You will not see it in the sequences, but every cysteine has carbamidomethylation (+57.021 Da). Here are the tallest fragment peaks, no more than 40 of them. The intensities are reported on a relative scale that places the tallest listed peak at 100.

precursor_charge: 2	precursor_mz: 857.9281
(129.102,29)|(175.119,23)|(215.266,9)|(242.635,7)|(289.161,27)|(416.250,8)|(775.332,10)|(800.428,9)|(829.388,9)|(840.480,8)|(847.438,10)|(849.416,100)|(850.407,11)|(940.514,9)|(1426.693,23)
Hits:
#1 RLQSINVENNEENR 0.60
Interpreted peaks: {"y1": 175.119, "y2": 289.161, "y6": 775.332, "p-NH3 2+": 849.416, "b8": 940.514, "b12": 1426.693}

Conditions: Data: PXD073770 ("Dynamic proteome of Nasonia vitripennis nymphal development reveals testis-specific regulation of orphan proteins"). Sample from Nasonia vitripennis. Digest: trypsin. Source instrument: Q Exactive HF.